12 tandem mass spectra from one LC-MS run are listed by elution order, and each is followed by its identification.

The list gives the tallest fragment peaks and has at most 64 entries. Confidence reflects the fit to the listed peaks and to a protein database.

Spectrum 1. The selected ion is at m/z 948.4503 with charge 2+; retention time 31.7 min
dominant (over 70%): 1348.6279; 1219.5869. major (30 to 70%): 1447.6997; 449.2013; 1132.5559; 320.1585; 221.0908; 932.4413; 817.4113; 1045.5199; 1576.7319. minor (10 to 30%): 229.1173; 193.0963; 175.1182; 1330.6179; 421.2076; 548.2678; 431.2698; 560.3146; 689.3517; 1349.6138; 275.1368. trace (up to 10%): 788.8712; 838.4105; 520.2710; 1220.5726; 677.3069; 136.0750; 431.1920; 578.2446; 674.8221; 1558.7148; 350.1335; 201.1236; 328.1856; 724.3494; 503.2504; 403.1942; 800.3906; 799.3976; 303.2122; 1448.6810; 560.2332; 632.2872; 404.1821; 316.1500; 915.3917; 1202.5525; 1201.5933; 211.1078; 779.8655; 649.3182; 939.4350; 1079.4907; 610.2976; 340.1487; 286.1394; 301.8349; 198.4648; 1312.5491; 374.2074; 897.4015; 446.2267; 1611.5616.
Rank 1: GYVEVESSLDQEEQKR, 0.99
Fragment assignments:
  1348.6279 y11
  1219.5869 y10
  1447.6997 y12
  449.2013 b4
  1132.5559 y9
  320.1585 b3
  221.0908 b2
  932.4413 y7
  817.4113 y6
  1045.5199 y8
  1576.7319 y13
  229.1173 int. VE
  193.0963 a2
  175.1182 y1
  1330.6179 y11-H2O
  421.2076 a4
  548.2678 b5
  431.2698 y3
  560.3146 y4
  689.3517 y5
  788.8712 y13²⁺
  838.4105 y14²⁺
  520.2710 a5
  677.3069 b6
  136.0750 imm(Y)
  431.1920 b4-H2O
  674.8221 y11²⁺
  1558.7148 y13-H2O
  201.1236 int. SL
  328.1856 int. VEV
  724.3494 y12²⁺
  800.3906 y6-NH3
  799.3976 y6-H2O
  303.2122 y2
  316.1500 int. VES
  1202.5525 y10-NH3
  211.1078 int. VE-H2O
  779.8655 y13-H2O²⁺
  649.3182 a6
  939.4350 parent-H2O²⁺
  1079.4907 b10
  610.2976 y10²⁺

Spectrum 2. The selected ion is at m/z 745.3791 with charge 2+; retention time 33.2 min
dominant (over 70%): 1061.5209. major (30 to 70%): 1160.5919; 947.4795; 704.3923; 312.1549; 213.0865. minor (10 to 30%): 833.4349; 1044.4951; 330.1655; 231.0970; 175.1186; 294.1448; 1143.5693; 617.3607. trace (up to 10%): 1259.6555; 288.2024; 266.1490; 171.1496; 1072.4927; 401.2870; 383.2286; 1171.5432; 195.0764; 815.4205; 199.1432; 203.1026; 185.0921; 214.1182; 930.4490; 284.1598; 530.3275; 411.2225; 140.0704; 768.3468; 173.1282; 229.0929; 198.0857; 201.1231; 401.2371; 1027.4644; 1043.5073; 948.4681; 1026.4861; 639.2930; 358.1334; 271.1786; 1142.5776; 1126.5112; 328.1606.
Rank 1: ETVVNNESSEIIR, 0.99
Fragment assignments:
  1061.5209 y9
  1160.5919 y10
  947.4795 y8
  704.3923 y6
  312.1549 b3-H2O
  213.0865 b2-H2O
  833.4349 y7
  1044.4951 y9-NH3
  330.1655 b3
  231.0970 b2
  175.1186 y1
  1143.5693 y10-NH3
  617.3607 y5
  1259.6555 y11
  288.2024 y2
  171.1496 int. VV-CO
  401.2870 y3
  815.4205 y7-H2O
  199.1432 int. VV
  203.1026 a2
  214.1182 int. VN
  930.4490 y8-NH3
  530.3275 y4
  411.2225 b4-H2O
  768.3468 b7-H2O
  173.1282 int. TV-CO
  229.0929 int. NN
  201.1231 int. TV
  1043.5073 y9-H2O
  358.1334 int. NNE
  271.1786 y2-NH3
  1142.5776 y10-H2O
  328.1606 int. VNN

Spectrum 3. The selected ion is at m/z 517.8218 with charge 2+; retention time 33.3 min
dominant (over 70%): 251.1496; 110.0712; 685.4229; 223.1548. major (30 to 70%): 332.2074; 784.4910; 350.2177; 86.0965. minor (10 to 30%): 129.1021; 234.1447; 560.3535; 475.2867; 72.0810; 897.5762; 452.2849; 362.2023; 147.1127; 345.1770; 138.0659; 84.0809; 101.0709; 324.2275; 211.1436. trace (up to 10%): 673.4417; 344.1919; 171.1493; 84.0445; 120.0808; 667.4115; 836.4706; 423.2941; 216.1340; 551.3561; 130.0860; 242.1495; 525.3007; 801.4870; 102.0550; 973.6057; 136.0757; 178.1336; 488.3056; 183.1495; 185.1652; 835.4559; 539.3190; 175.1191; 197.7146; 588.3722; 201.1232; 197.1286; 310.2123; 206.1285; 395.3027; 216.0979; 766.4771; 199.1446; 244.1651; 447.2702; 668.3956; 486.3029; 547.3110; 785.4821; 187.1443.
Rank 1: HLVPLLQSK, 0.99
Fragment assignments:
  251.1496 b2
  110.0712 imm(H)
  685.4229 y6
  223.1548 a2
  332.2074 b3-H2O
  784.4910 y7
  350.2177 b3
  86.0965 imm(L/I)
  129.1021 y1-H2O
  234.1447 y2
  560.3535 b5
  475.2867 y4
  72.0810 imm(V)
  897.5762 y8
  452.2849 int. PLLQ
  362.2023 y3
  147.1127 y1
  345.1770 y3-NH3
  84.0809 imm(K-NH3)
  101.0709 imm(Q)
  324.2275 int. PLL
  211.1436 int. PL
  673.4417 b6
  344.1919 y3-H2O
  84.0445 imm(Q-NH3)
  667.4115 y6-H2O
  423.2941 int. LVPL
  216.1340 y2-H2O
  130.0860 y1-NH3
  242.1495 int. LQ
  183.1495 int. PL-CO
  539.3190 int. PLLQS
  588.3722 y5
  197.1286 int. VP
  310.2123 int. LVP
  216.0979 int. QS
  766.4771 y7-H2O
  447.2702 b4
  668.3956 y6-NH3

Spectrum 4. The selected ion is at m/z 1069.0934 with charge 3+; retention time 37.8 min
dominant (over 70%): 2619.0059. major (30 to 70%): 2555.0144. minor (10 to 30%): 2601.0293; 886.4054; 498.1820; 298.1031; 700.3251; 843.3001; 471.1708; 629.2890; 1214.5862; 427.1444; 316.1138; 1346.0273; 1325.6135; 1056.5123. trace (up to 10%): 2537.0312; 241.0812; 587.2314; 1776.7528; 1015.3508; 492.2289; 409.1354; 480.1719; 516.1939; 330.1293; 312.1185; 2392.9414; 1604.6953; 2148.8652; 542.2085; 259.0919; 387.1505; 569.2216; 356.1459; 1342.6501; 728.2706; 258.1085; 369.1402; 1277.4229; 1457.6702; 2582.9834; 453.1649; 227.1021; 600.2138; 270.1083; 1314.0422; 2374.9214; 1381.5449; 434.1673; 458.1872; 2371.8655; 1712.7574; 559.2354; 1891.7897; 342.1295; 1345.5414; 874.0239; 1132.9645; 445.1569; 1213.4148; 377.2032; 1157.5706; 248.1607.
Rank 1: EGEEAAPEEDEQDGDM(ox)DQGTGIWAHDETK, 0.98
Fragment assignments:
  2601.0293 y23-H2O
  886.4054 y7
  498.1820 b5-H2O
  298.1031 b3-H2O
  700.3251 y6
  471.1708 int. PEED
  629.2890 y5
  1214.5862 y11
  427.1444 b4-H2O
  316.1138 b3
  1325.6135 y12-NH3
  1056.5123 y9
  241.0812 int. EE-H2O
  587.2314 b6
  1776.7528 y16
  492.2289 y4
  516.1939 b5
  330.1293 int. EEA
  312.1185 int. EEA-H2O
  2392.9414 y21
  1604.6953 y14
  2148.8652 y19
  259.0919 int. EE
  387.1505 int. GEEA
  569.2216 b6-H2O
  356.1459 int. PEE
  1342.6501 y12
  728.2706 int. PEEDEQ
  258.1085 int. EQ
  1457.6702 y13
  227.1021 int. PE
  600.2138 int. PEEDE
  2374.9214 y21-H2O
  1712.7574 y16-CH4SO
  559.2354 a6
  1891.7897 y17
  1345.5414 y24²⁺
  445.1569 b4
  377.2032 y3
  1157.5706 y10
  248.1607 y2

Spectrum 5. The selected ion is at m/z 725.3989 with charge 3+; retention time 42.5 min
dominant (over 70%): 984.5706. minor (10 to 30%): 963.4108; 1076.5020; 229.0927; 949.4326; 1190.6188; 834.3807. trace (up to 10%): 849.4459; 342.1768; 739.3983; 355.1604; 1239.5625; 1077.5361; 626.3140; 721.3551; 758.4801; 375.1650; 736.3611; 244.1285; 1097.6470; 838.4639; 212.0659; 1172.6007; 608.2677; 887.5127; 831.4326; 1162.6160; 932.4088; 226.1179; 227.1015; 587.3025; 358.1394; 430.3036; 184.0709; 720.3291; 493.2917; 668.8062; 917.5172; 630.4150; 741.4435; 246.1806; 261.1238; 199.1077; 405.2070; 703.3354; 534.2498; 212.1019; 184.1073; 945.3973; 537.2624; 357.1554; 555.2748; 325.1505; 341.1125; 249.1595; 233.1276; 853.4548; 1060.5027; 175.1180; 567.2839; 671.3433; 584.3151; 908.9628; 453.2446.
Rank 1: NNIKNSYDKIPEQSLALVK, 0.99
Fragment assignments:
  984.5706 y9
  229.0927 b2
  949.4326 b8
  1190.6188 b10
  342.1768 b3
  355.1604 int. PEQ
  1077.5361 b9
  626.3140 int. PEQSLA
  758.4801 y7
  244.1285 int. DK
  1097.6470 y10
  212.0659 b2-NH3
  1172.6007 b10-H2O
  887.5127 y8
  1162.6160 a10
  932.4088 b8-NH3
  227.1015 int. PE
  587.3025 b10-NH3²⁺
  430.3036 y4
  630.4150 y6
  741.4435 y7-NH3
  246.1806 y2
  199.1077 int. PE-CO
  555.2748 int. PEQSL
  325.1505 b3-NH3
  1060.5027 b9-NH3
  567.2839 b5-NH3
  671.3433 b6
  584.3151 b5
  453.2446 b4-NH3
Likely also present: NPYIENWETER/2 at m/z 725.83, with y1 175.1180, b2 212.1019, b3 375.1650, y3 405.2070, y4 534.2498, y5 720.3291, y7 963.4108, y8 1076.5020, y9 1239.5625

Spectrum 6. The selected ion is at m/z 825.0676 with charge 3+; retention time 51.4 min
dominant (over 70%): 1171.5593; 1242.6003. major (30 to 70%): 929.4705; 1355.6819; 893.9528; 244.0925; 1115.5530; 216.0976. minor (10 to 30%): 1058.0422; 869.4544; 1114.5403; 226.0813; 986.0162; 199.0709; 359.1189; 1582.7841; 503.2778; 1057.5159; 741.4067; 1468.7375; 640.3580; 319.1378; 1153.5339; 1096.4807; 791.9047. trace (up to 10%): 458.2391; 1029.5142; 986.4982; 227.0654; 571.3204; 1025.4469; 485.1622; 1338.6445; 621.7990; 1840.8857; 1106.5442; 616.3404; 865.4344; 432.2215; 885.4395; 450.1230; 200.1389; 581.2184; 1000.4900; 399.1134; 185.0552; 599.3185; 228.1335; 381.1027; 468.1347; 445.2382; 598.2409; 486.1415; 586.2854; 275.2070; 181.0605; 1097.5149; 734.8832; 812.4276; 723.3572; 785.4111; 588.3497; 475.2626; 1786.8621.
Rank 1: NEDGSLAGFNLLAGGGMGATHNNKK, 0.99
Fragment assignments:
  1171.5593 y12
  1242.6003 y13
  929.4705 y19²⁺
  1355.6819 y14
  893.9528 y18²⁺
  244.0925 b2
  1115.5530 y23²⁺
  216.0976 a2
  1058.0422 y22²⁺
  869.4544 y8
  1114.5403 y11
  226.0813 b2-H2O
  986.0162 y20²⁺
  359.1189 b3
  1582.7841 y16
  1057.5159 y10
  741.4067 y6
  640.3580 y5
  319.1378 int. GFN
  1153.5339 y12-H2O
  791.9047 y16²⁺
  1029.5142 y21²⁺
  227.0654 b2-NH3
  485.1622 b5-H2O
  1338.6445 y14-NH3
  621.7990 y13²⁺
  1840.8857 y19-NH3
  1106.5442 y23-H2O²⁺
  865.4344 y17²⁺
  432.2215 int. GFNL
  885.4395 y18-NH3²⁺
  200.1389 int. NL-CO
  1000.4900 y9
  399.1134 b4-NH3
  228.1335 int. NL
  598.2409 b6-H2O
  486.1415 b5-NH3
  586.2854 y12²⁺
  275.2070 y2
  1097.5149 y11-NH3
  734.8832 y15²⁺
  812.4276 y7

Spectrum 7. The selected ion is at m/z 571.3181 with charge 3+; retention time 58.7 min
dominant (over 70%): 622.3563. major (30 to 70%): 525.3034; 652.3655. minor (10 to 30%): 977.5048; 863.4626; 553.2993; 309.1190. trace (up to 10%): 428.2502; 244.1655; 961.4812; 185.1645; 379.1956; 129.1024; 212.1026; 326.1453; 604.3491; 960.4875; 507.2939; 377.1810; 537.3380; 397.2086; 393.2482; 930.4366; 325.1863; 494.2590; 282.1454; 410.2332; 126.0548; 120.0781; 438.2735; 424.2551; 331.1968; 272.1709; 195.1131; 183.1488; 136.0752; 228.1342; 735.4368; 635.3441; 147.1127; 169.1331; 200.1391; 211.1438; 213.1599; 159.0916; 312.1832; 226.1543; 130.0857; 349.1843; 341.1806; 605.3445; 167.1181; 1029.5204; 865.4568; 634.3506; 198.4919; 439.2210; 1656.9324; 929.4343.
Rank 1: VPINLDPNNLPPPSPK, 0.98
Fragment assignments:
  622.3563 y6
  525.3034 y5
  652.3655 b6
  977.5048 b9
  863.4626 b8
  553.2993 int. PINLD
  428.2502 y4
  244.1655 y2
  379.1956 int. PPPS
  129.1024 y1-H2O
  212.1026 int. PN
  326.1453 int. PNN
  604.3491 y6-H2O
  507.2939 y5-H2O
  537.3380 b5
  325.1863 int. PIN
  282.1454 int. PPS
  438.2735 int. PINL
  424.2551 b4
  331.1968 y3
  195.1131 int. PP
  183.1488 int. PI-CO
  228.1342 int. IN
  735.4368 y7
  635.3441 b6-NH3
  147.1127 y1
  169.1331 a2
  200.1391 int. IN-CO
  211.1438 int. PI
  226.1543 y2-H2O
  130.0857 y1-NH3
  167.1181 int. PP-CO
  634.3506 b6-H2O

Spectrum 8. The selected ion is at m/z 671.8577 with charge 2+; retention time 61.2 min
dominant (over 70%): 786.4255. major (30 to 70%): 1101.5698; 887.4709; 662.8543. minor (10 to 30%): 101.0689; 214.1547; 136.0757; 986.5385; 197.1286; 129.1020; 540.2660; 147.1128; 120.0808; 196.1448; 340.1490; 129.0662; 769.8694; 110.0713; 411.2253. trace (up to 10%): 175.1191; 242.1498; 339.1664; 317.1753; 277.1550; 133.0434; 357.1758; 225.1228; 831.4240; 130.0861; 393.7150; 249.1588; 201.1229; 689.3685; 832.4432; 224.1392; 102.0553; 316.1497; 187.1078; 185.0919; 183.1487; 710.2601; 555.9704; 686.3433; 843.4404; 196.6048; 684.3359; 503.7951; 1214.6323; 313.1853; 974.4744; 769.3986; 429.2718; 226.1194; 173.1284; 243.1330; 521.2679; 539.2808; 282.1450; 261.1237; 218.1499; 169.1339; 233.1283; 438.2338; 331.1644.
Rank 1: QLDVTPSQWLR, 0.99
Fragment assignments:
  786.4255 y6
  1101.5698 y9
  887.4709 y7
  662.8543 parent-H2O²⁺
  101.0689 a1
  214.1547 a2
  986.5385 y8
  540.2660 b5-NH3
  340.1490 b3-NH3
  175.1191 y1
  242.1498 b2
  339.1664 b3-H2O
  357.1758 b3
  225.1228 b2-NH3
  393.7150 y6²⁺
  201.1229 int. VT
  689.3685 y5
  224.1392 b2-H2O
  316.1497 int. DVT
  185.0919 int. PS
  1214.6323 y10
  769.3986 y6-NH3
  173.1284 int. VT-CO
  539.2808 b5-H2O
  438.2338 b4-H2O

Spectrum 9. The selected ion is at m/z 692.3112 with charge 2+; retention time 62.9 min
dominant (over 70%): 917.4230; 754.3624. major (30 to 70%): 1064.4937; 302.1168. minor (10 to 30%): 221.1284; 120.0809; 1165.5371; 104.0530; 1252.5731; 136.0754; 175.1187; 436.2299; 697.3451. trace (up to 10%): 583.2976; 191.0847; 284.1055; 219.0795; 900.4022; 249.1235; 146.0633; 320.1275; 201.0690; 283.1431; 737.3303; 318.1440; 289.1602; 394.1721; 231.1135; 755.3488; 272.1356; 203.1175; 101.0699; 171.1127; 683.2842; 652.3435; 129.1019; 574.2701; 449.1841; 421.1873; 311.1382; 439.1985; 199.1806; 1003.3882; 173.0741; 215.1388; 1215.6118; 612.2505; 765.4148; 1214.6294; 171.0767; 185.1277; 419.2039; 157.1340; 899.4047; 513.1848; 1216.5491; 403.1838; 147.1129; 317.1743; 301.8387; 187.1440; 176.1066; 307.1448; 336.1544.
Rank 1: MSTFYGNFFNR, 0.99
Fragment assignments:
  917.4230 y7
  754.3624 y6
  1064.4937 y8
  302.1168 b3-H2O
  221.1284 int. TF-CO
  120.0809 imm(F)
  1165.5371 y9
  104.0530 imm(M)
  1252.5731 y10
  136.0754 imm(Y)
  175.1187 y1
  436.2299 y3
  697.3451 y5
  583.2976 y4
  191.0847 a2
  219.0795 b2
  900.4022 y7-NH3
  249.1235 int. TF
  320.1275 b3
  201.0690 b2-H2O
  283.1431 int. FY-CO
  737.3303 y6-NH3
  318.1440 int. STF-H2O
  289.1602 y2
  231.1135 int. TF-H2O
  272.1356 y2-NH3
  574.2701 y9-H2O²⁺
  449.1841 b4-H2O
  311.1382 int. FY
  612.2505 b5-H2O
  419.2039 y3-NH3
  336.1544 int. STF

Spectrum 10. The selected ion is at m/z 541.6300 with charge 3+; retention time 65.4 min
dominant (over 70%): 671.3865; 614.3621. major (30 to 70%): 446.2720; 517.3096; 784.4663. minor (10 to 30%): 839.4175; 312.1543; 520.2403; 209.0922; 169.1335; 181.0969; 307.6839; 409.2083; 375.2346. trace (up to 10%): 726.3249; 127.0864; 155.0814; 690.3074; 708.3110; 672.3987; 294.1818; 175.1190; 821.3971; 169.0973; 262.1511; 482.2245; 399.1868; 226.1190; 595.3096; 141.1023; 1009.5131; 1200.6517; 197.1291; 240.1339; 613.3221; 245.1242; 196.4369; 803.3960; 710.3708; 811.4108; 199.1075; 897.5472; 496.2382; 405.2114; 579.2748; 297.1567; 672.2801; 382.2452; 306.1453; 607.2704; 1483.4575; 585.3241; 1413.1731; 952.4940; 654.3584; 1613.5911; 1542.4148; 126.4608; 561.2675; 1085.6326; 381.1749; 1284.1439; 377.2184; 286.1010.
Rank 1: EPPVDSTLLGPAALSR, 0.99
Fragment assignments:
  671.3865 y7
  614.3621 y6
  446.2720 y4
  517.3096 y5
  784.4663 y8
  839.4175 b8
  312.1543 int. PVD
  520.2403 b5-H2O
  209.0922 b2-H2O
  169.1335 int. PV-CO
  307.6839 y6²⁺
  409.2083 int. PPVD
  375.2346 y3
  726.3249 b7
  127.0864 int. GP-CO
  155.0814 int. GP
  708.3110 b7-H2O
  294.1818 int. PPV
  175.1190 y1
  821.3971 b8-H2O
  169.0973 int. PA
  262.1511 y2
  399.1868 int. PVDS
  226.1190 int. GPA
  141.1023 int. PA-CO
  1009.5131 b10
  1200.6517 y12
  197.1291 int. PV
  240.1339 int. PAA
  613.3221 int. PVDSTL
  245.1242 y2-NH3
  199.1075 a2
  897.5472 y9
  496.2382 int. PPVDS
  405.2114 b4-H2O
  297.1567 int. GPAA
  306.1453 b3-H2O
  607.2704 b6-H2O
  952.4940 b9
  654.3584 y7-NH3
  1085.6326 y11

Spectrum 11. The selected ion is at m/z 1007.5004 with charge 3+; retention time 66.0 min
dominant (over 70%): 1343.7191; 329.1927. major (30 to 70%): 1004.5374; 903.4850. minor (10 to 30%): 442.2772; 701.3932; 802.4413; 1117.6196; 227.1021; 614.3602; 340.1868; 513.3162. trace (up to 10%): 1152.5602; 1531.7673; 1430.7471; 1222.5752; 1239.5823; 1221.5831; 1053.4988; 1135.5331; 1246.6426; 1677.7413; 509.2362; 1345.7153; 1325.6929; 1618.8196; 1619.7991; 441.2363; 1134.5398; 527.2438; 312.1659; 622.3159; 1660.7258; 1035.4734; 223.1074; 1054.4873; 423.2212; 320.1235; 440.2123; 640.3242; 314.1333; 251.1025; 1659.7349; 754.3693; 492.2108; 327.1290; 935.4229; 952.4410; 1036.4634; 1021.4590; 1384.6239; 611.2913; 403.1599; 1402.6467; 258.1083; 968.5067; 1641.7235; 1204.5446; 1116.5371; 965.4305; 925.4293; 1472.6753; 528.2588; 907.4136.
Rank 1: SIGGPDLNGNGAVSYSTSPELTTTSTALPGR, 0.99
Fragment assignments:
  1343.7191 y13
  329.1927 y3
  1004.5374 y10
  903.4850 y9
  442.2772 y4
  701.3932 y7
  802.4413 y8
  1117.6196 y11
  227.1021 int. PE
  614.3602 y6
  340.1868 int. PEL
  513.3162 y5
  1152.5602 b13
  1531.7673 y15
  1430.7471 y14
  1222.5752 b14-NH3
  1239.5823 b14
  1221.5831 b14-H2O
  1053.4988 b12
  1135.5331 b13-NH3
  1246.6426 y12
  1677.7413 b18
  509.2362 b6-H2O
  1325.6929 y13-H2O
  1618.8196 y16
  441.2363 int. PELT
  1134.5398 b13-H2O
  527.2438 b6
  312.1659 y3-NH3
  622.3159 b7-H2O
  1660.7258 b18-NH3
  1035.4734 b12-H2O
  223.1074 int. SY-CO
  440.2123 int. PDLN
  640.3242 b7
  314.1333 int. SPE
  251.1025 int. SY
  1659.7349 b18-H2O
  754.3693 b8
  327.1290 int. GGPD
  1036.4634 b12-NH3
  1384.6239 b15-H2O
  1402.6467 b15
  965.4305 b11-NH3
  925.4293 b10
  1472.6753 b16-NH3
  907.4136 b10-H2O

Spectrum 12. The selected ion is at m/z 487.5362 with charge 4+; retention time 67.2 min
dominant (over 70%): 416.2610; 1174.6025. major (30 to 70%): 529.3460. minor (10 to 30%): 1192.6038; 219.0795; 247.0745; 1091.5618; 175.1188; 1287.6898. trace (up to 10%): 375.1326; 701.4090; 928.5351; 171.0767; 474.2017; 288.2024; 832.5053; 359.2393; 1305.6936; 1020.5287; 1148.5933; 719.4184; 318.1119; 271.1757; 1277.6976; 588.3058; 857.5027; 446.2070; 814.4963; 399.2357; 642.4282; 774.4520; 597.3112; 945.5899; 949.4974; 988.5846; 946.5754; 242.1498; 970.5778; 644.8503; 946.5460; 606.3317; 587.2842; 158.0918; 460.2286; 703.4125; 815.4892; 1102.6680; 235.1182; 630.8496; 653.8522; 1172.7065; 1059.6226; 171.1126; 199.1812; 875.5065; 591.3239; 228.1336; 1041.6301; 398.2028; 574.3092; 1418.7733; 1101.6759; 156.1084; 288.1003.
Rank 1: DMAGVLKPHAATLLIGAIR, 0.99
Fragment assignments:
  416.2610 y4
  1174.6025 b12-H2O
  529.3460 y5
  1192.6038 b12
  219.0795 a2
  247.0745 b2
  1091.5618 b11
  175.1188 y1
  1287.6898 b13-H2O
  375.1326 b4
  474.2017 b5
  288.2024 y2
  359.2393 y3
  1305.6936 b13
  1020.5287 b10
  318.1119 b3
  271.1757 y2-NH3
  1277.6976 a13
  446.2070 a5
  399.2357 y4-NH3
  642.4282 y6
  949.4974 b9
  242.1498 int. IGA
  587.2842 b6
  158.0918 y1-NH3
  235.1182 int. PH
  171.1126 int. IG
  591.3239 int. PHAATL
  228.1336 int. AGV
  1418.7733 b14

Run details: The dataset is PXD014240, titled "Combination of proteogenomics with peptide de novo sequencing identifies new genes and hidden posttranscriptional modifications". Organism of origin: Sordaria macrospora. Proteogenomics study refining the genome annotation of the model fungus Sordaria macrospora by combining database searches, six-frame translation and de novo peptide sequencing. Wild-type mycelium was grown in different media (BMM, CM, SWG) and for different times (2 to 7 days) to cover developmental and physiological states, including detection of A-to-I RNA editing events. Experimental condition: strain: R19027 (wild type); genotype: wild type; genome: PRJNA391581; material: mycelium; time: 7 days; medium: BMM liquid medium; method: trypsin digestion, pH 8. Digestion was done with trypsin.